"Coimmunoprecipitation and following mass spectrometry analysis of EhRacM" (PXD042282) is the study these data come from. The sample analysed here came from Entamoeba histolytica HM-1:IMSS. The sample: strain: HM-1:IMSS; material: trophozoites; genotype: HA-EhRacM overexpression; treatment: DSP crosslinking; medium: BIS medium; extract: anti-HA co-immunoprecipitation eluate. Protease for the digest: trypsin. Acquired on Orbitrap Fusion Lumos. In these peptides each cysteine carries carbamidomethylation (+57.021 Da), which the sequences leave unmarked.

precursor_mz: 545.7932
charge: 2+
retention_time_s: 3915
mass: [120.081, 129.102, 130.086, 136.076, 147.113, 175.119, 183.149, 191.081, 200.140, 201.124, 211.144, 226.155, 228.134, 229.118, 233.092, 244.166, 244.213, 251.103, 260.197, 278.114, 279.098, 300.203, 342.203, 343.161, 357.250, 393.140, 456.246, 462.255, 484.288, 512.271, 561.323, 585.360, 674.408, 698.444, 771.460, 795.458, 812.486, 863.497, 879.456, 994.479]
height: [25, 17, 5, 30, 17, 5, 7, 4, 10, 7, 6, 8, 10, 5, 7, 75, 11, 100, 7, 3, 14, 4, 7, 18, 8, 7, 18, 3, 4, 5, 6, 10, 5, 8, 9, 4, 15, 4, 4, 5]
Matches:
- DYNIDIIPK: 99%
PTMs: none
Calculated monoisotopic mass: 1089.5706 Da
Backbone bonds with an ion: 6 of 8
Interpreted peaks:
  251.103 a2
  244.166 y2
  136.076 imm. Y
  456.246 int(NIDI)
  343.161 int(NID)
  129.102 y1-H2O
  147.113 y1
  812.486 y7
  279.098 b2
  585.360 y5
  200.140 int(NI-CO)
  228.134 int(NI)
  357.250 y3
  698.444 y6
  226.155 y2-H2O
  393.140 b3
  342.203 int(IDI)
  201.124 int(ID-CO)
  183.149 int(IP-CO)
  211.144 int(IP)
  229.118 int(ID)
  130.086 y1-NH3
  795.458 y7-NH3
  278.114 int(YN)